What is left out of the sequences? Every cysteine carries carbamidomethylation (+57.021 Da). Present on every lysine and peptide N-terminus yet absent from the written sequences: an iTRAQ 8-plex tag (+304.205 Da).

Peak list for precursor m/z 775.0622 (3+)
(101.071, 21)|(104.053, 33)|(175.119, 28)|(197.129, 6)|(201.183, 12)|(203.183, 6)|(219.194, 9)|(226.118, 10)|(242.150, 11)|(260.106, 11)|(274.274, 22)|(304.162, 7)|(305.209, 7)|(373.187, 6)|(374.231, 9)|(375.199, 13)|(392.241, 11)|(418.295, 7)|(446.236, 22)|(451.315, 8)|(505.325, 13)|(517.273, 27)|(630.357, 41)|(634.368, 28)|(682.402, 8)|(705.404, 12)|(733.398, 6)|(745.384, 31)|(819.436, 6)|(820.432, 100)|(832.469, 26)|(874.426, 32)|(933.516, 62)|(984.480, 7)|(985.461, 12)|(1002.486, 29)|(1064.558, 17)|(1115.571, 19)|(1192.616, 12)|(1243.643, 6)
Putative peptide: SLEADLM[+15.9949]QLQEDLAAAER (99%)
Intensity explained: 74%
Bonds covered: 16 of 17
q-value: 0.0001
From protein: Myosin-11 (MYH11, P35749)
Species: Homo sapiens
Residues the ladder does not order: M7-Q8
Peak assignments:
Q immonium 101.07
M immonium 104.05
y1+ 175.12
int. QL 242.15
y2+ 304.16
y3+ 375.20
b1+ 392.24
y4+ 446.24
b2+ 505.33
y5+ 517.27
y6+ 630.36
b3+ 634.37
b4+ 705.40
y7+ 745.38
b5+ 820.43
y8+ 874.43
b6+ 933.52
y9-H2O+ 984.48
y9-NH3+ 985.46
y9+ 1002.49
y10+ 1115.57

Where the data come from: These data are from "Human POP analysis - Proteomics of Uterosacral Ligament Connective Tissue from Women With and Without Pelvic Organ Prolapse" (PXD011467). Sample from Homo sapiens. Sample conditions: material: uterosacral ligament connective tissue. Protein cleavage by trypsin. Instrument used: Q Exactive.